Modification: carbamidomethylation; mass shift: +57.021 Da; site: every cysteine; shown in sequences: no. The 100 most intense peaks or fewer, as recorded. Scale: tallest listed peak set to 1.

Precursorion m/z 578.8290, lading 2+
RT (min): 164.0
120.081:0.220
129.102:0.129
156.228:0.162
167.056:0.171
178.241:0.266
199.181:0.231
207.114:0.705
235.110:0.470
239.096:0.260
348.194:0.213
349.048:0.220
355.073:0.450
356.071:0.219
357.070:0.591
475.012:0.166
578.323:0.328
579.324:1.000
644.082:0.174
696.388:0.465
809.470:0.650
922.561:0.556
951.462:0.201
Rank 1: SFLLNFFLR
Assignment confidence: 90%
Alternative assignments: none found
Formula: C58H85N13O12 | Calculated monoisotopic mass: 1155.6441 Da | Precursor error: -0.5 ppm | Share of listed intensity explained: 42% | Backbone bonds with an ion: 3 of 8 | From protein: GB1/RHD3-type G domain-containing protein (atln-1, Q9BMU4) | Species: Caenorhabditis elegans | Observed mass: 1155.643 Da | Residues whose order the peaks leave open: S1-F2, N5-R9
Annotated peaks: imm F = 120.081, a2 = 207.114, b2 = 235.110, b3 = 348.194, y5 = 696.388, y6 = 809.470, y7 = 922.561

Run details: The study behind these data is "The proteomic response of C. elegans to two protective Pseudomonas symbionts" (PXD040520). The specimen is from Caenorhabditis elegans. Experimental condition: material: whole body; genotype: wild type; treatment: Pseudomonas lurida MYb11; time: 12 h post L4 (young adult); medium: peptone-free medium plates. enzyme=trypsin. Run on Orbitrap Fusion Lumos, fragmented with HCD.